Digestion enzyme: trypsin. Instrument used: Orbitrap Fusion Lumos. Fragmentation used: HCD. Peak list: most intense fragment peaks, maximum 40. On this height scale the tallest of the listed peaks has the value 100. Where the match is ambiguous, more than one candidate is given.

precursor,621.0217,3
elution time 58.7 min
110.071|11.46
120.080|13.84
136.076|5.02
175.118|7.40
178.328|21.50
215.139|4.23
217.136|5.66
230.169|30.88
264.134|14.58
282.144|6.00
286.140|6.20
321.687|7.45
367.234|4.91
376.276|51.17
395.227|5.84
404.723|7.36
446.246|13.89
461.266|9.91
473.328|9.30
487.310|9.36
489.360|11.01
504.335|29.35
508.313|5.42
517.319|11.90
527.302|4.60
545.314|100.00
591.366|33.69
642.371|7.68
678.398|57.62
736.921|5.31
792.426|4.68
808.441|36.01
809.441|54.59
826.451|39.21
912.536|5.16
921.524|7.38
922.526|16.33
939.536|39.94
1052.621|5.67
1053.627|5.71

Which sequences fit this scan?
(tmt)-ESVPPSIIMSSQK(tmt)
Confidence: very strong, 99%

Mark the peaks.
545.314 b3 | 678.398 y4 | 809.441 y5 | 376.276 y1 | 939.536 b7 | 826.451 b6 | 808.441 b6-H2O | 591.366 y3 | 230.169 intact tag | 504.335 y2 | 922.526 y6 | 264.134 internal-PPS-H2O | 446.246 b2 | 517.319 a3 | 487.310 y2-NH3 | 642.371 b4 | 921.524 b7-H2O | 282.144 internal-PPS | 395.227 internal-PPSI | 1053.627 b8 iso1 | 1052.621 b8 | 508.313 internal-PPSII | 527.302 b3-H2O

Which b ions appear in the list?
b2, b3, b4, b6, b7 and b8.

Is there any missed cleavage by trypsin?
No, none.

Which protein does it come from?
NADH dehydrogenase [ubiquinone] 1 alpha subcomplex subunit 7 (NDUFA7, O95182), residues 62 to 74.